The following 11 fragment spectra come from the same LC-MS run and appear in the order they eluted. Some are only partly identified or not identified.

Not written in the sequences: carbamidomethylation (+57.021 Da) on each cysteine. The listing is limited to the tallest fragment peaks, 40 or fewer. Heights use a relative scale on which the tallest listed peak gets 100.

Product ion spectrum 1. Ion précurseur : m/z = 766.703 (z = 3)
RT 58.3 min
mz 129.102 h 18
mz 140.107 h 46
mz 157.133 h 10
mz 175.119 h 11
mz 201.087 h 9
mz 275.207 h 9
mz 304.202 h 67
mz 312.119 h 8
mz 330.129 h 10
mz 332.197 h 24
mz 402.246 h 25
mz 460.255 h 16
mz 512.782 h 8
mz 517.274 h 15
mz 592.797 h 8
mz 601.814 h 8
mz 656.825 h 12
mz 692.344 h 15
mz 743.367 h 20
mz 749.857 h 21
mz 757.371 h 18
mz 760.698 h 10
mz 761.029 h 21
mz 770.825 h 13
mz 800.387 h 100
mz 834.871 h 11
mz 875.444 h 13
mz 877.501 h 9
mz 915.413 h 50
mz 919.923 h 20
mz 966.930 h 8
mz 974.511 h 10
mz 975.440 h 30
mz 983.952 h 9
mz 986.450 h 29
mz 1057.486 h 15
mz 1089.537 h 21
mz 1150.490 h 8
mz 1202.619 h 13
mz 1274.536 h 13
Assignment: K(+56.03)FQGIKHECQAN(+0.98)GPEDLNR 40%; else something else 60%
Ion assignments: a1 (157.133), y1 (175.119), a2 (304.202), b2 (332.197), y3 (402.246), b3 (460.255), b8++ (512.782), b4 (517.274), b9++ (592.797), b10++ (656.825), b11++ (692.344), y6 (743.367), b12++ (749.857), p-H2O+++ (760.698), p-NH3+++ (761.029), y13++ (770.825), y7 (800.387), y14++ (834.871), b7-H2O (877.501), y8 (915.413), y16++ (919.923), y17-NH3++ (975.440), y17++ (983.952), y9 (986.450), y18++ (1057.486), y11 (1274.536)

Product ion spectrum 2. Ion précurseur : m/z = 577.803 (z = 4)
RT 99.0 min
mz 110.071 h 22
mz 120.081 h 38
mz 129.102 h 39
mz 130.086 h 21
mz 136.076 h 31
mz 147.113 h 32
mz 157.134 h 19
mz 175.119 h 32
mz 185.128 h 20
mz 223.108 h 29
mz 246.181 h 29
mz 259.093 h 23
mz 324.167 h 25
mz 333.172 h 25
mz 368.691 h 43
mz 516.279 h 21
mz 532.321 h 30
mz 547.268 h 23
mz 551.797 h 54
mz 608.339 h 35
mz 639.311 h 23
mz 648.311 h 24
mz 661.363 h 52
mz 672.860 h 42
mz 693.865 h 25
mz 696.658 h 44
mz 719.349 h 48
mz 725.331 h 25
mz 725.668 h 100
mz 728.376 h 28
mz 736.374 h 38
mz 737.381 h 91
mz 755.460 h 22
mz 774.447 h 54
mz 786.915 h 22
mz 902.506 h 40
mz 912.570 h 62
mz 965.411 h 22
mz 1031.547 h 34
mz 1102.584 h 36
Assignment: QK(+56.03)HSQAVEELAEQLEQTKR 85%; else something else 15%
Ion assignments: immonium H (110.071), internal LA-CO (157.134), y1 (175.119), internal LA (185.128), internal EE (259.093), b5-H2O++ (324.167), b5++ (333.172), b6++ (368.691), y8++ (516.279), y4 (532.321), b9++ (547.268), y9++ (551.797), y10++ (608.339), b5-NH3 (648.311), y5 (661.363), y11++ (672.860), b6-NH3 (719.349), y12-H2O++ (728.376), b6 (736.374), y12++ (737.381), y6 (774.447), y13++ (786.915), y7 (902.506), y8 (1031.547), y9 (1102.584)

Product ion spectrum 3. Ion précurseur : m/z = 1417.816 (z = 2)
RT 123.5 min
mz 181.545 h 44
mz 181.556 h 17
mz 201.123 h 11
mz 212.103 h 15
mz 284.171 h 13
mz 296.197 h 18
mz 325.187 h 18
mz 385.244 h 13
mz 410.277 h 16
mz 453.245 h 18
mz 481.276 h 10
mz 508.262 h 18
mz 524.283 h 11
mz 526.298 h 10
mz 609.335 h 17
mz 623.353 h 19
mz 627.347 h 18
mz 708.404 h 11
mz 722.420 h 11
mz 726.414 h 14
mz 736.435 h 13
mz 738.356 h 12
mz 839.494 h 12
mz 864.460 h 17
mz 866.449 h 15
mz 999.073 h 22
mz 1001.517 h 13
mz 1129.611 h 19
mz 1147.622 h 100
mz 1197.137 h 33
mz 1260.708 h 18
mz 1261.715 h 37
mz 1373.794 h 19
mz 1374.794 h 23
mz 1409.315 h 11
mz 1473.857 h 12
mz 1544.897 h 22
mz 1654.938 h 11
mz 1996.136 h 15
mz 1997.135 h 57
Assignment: VTIAQGGVLPNIQAVLLPK(+56.03)KTESHHK 35%; else something else 65%
Ion assignments: b2 (201.123), internal PN (212.103), y2 (284.171), b3-H2O (296.197), internal LPN (325.187), b4 (385.244), internal PK(+56.03)K (410.277), internal PNIQ (453.245), y4 (508.262), internal PNIQA (524.283), b7-H2O (609.335), internal PNIQAV (623.353), b7 (627.347), b8-H2O (708.404), b8 (726.414), y6 (738.356), b9 (839.494), y7 (866.449), y9-H2O (1129.611), y9 (1147.622), y10 (1260.708), y11 (1373.794), y11 isotope (1374.794), p-NH3++ (1409.315), y14-NH3 (1654.938), y17 (1996.136)

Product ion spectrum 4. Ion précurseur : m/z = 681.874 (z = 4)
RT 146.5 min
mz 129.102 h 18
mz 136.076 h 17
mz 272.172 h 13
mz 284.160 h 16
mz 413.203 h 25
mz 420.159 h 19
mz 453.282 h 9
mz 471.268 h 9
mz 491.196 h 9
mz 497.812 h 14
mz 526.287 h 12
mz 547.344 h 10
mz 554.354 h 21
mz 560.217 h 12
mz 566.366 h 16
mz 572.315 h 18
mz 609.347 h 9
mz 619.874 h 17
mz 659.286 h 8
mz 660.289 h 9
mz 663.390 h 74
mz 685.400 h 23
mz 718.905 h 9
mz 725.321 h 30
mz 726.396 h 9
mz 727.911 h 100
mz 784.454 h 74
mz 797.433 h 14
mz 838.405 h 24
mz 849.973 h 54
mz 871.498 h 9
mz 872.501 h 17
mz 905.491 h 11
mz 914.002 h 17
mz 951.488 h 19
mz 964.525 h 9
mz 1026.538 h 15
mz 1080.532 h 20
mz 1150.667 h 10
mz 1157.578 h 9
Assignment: AGKPVICATQMLESMIK(+56.03)K(+56.03)PRPTR 90%
Ion assignments: b5 (453.282), y7++ (497.812), y8++ (554.354), b6 (566.366), y5-NH3 (609.347), y9++ (619.874), y10++ (663.390), y11-H2O++ (718.905), b7 (726.396), y11++ (727.911), y12++ (784.454), b8 (797.433), y13++ (849.973), y14-NH3++ (905.491), y14++ (914.002), y15++ (964.525), b10 (1026.538), b11 (1157.578)

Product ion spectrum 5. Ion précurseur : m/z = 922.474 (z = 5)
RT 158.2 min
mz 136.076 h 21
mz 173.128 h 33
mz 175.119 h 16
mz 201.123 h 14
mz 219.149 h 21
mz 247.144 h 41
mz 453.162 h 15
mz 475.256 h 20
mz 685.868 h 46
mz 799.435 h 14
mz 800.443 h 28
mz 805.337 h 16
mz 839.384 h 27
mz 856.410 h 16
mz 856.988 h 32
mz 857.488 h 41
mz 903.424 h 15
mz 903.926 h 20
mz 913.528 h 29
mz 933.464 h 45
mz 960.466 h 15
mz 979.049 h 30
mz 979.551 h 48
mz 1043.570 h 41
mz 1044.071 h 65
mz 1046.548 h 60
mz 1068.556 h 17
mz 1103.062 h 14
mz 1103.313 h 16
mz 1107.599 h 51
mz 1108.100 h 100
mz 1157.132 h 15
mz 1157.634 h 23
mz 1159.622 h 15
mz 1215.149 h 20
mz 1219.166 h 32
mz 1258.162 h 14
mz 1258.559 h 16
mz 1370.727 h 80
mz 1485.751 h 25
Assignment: SIVNYKPK(+56.03)IDQLEGDHQLIQEALIFDNKHTNYTMEHIR with an M+1 precursor 20%; else SIVNYK(+56.03)PKIDQLEGDHQLIQEALIFDNKHTNYTMEHIR with an M+1 precursor 15%; else something else 65%
Positional isomers that this scan does not fully resolve.
Ion assignments under the best match: immonium Y (136.076), a2 (173.128), y1 (175.119), b2 (201.123), y14++ (903.424), y14++ isotope (903.926)

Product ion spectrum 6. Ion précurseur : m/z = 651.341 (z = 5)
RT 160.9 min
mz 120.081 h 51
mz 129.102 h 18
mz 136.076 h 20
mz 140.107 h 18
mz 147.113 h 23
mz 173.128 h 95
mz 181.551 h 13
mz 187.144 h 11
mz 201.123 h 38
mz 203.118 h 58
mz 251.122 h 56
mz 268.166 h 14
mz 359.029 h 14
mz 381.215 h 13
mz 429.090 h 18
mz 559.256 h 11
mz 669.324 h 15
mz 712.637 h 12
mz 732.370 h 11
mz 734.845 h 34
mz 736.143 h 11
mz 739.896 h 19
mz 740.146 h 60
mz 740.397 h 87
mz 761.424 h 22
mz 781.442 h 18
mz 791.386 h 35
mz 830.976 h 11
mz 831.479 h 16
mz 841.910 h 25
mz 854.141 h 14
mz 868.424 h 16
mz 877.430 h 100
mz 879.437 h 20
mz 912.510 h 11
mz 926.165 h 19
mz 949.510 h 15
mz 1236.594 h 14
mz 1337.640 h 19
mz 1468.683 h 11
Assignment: FMQASEDLLKEHYVDLK(+56.03)DRPFFAGLVK 25%; else something else 75%
Ion assignments: immonium F (120.081), y1-H2O (129.102), immonium Y (136.076), y1 (147.113), a2 (251.122), y13++ (781.442), y14++ (830.976), y14++ isotope (831.479), y15++ (912.510), y24+++ (949.510)

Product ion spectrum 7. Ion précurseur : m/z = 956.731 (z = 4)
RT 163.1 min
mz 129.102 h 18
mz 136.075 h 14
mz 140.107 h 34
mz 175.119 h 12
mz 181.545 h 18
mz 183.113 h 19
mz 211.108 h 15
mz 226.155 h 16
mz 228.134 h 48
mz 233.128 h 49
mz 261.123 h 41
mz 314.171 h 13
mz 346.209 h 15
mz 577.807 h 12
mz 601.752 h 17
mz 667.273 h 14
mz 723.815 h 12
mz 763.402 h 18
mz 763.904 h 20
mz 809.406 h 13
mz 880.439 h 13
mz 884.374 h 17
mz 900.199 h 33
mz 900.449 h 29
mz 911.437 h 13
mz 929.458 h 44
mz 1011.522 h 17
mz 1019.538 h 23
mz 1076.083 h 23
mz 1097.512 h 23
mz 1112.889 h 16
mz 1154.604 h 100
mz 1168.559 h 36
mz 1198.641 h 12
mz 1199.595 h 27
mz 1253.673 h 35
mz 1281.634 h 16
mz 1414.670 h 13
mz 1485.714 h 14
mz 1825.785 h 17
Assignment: INPYMSSPCHIEMILTEK(+56.03)EQIVPKPEEEVAQK 35%; else something else 65%
Ion assignments: y1-H2O (129.102), immonium Y (136.075), b2-NH3 (211.108), internal PK (226.155), b2 (228.134), internal PY-CO (233.128), internal PY (261.123), internal EK(+56.03) (314.171), y3 (346.209), y10++ (577.807), y8 (929.458), y17++ (1019.538), y18++ (1076.083), y28+++ (1112.889), y10 (1154.604), y30+++ (1199.595), y11 (1253.673)

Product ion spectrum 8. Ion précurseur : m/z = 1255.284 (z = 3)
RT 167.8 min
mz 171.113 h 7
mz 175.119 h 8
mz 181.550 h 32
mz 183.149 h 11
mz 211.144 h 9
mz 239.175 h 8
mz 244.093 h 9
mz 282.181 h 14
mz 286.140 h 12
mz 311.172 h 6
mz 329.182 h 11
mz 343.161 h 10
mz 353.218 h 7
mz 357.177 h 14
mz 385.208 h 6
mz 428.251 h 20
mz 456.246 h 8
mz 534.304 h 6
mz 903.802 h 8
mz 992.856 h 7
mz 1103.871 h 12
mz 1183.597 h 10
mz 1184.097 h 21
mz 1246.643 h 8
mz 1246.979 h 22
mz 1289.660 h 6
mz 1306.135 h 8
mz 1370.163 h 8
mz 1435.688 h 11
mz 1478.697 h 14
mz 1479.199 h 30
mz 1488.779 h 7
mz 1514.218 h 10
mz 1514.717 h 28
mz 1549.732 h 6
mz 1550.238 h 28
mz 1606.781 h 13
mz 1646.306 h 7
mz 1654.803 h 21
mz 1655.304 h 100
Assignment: no confident match

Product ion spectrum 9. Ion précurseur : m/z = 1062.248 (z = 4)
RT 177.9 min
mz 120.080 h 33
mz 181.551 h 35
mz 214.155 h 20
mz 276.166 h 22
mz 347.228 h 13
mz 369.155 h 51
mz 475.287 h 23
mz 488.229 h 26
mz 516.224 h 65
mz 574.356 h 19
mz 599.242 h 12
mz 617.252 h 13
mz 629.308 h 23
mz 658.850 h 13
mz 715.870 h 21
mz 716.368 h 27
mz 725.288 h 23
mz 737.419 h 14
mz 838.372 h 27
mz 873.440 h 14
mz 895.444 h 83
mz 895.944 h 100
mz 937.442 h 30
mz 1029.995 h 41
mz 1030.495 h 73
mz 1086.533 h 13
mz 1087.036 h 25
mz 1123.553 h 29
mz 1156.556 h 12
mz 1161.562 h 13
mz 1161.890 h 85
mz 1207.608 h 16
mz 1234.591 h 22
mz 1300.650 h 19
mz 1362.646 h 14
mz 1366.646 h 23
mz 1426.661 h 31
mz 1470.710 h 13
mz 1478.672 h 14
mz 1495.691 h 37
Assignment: SNTGGQAFPQCVFDHWQILPGDPFDN(+0.98)SSRPSQVVAETR 80%; else something else 20%
Ion assignments: immonium F (120.080), y2 (276.166), b7-NH3 (599.242), y12++ (658.850), y13++ (716.368), y16++ (895.944), y19++ (1030.495), y20++ (1087.036), y30+++ (1161.890), y22++ (1207.608), y32+++ (1234.591), y23++ (1300.650)

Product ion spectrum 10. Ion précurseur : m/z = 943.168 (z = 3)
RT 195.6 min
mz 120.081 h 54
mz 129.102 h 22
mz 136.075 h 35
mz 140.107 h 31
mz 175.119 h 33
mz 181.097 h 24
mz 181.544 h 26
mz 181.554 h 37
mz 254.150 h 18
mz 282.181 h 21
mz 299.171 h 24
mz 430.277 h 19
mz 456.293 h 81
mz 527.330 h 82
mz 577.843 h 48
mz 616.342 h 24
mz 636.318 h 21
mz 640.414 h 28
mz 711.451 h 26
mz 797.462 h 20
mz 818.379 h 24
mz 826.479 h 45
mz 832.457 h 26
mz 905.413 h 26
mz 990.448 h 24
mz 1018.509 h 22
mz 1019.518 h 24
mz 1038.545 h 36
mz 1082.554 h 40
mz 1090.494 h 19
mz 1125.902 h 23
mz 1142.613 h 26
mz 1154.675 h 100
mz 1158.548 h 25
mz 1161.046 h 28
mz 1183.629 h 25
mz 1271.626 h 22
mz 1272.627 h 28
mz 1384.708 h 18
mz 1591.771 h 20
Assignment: AFEEAEKNAPAIIFIDELDAIAPK(+56.03)R 40%; else something else 60%
Ion assignments: immonium F (120.081), y1 (175.119), internal PAI (282.181), y3 (456.293), y4 (527.330), b12++ (636.318), y5 (640.414), y6 (711.451), y7 (826.479), b9 (990.448), b11 (1158.548), y10 (1183.629), b12 (1271.626), b12 isotope (1272.627), b13 (1384.708)

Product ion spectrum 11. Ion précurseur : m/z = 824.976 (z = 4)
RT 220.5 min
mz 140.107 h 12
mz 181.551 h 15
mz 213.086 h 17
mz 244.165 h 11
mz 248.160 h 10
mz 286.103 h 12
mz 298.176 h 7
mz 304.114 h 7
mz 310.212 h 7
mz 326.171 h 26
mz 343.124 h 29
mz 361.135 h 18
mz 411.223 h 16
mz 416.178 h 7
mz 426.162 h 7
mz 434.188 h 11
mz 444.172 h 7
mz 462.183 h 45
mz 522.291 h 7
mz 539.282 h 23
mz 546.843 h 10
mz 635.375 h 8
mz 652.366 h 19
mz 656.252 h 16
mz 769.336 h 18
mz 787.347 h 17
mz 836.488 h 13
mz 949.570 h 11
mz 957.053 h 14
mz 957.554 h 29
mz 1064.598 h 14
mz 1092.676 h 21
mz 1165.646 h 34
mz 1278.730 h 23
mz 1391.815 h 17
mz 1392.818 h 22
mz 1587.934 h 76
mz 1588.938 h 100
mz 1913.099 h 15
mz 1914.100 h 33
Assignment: unknown

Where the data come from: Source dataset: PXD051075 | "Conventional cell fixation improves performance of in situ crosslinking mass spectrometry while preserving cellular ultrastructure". Species listed for the study: Escherichia coli and Homo sapiens. Conditions of this sample: strain: A549; material: cells; treatment: no fixation; dose: 1 mM labeling reagent; time: 30 min labeling; medium: Ham's F-12K with 10% FBS. Enzyme used for proteolysis: trypsin. The mass spectrometer used was Orbitrap Eclipse, with HCD as the fragmentation method.